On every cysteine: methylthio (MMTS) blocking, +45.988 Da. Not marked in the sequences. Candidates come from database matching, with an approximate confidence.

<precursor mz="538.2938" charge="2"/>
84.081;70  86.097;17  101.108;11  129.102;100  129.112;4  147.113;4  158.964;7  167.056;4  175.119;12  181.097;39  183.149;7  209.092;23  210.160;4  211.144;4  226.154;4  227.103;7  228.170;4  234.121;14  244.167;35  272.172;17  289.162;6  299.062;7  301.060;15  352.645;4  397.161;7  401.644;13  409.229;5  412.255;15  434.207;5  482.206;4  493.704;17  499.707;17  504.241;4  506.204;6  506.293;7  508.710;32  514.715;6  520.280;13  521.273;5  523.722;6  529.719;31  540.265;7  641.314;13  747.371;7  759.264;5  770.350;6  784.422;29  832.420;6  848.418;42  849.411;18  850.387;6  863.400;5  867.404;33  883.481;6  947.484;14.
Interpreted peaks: 147.113 is y1+ +K, 244.167 is y2+ +P, 412.255 is y4+ +PA, 747.371 is y7+ +SM(ox)T, 848.418 is y8+ +T, 947.484 is y9+ +V, 228.170 is b2+ +KV, 832.420 is b8+, 129.102 is y1-H2O+, 226.154 is y2-H2O+, 784.422 is y8-CH4SO+, 210.160 is b2-H2O+, 211.144 is b2-NH3+, 101.108 is a1+, 506.293 is precursor-CH4SO++, 84.081 is imm(K-NH3)
Leading candidate: KVTSM(ox)TPAPK
Probability correct: 99%
Modified residues: oxidation on M5
Mass error: -1.2 ppm
Share of listed intensity explained: 44%
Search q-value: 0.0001
From protein: Large ribosomal subunit protein eL36A (RPL36A, P05745)
Residues: 16-25
Species: Saccharomyces cerevisiae
Order not fixed by the main ion series: S4-T6, P7-A8

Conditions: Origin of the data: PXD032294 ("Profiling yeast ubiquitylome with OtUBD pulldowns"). The sample was prepared from Saccharomyces cerevisiae. Sample conditions: material: whole cell lysate, affinity pulldown eluate; medium: YPD; time: mid-exponential phase. The protein sample was treated with trypsin for digestion. Mass spectrometer used: Q Exactive.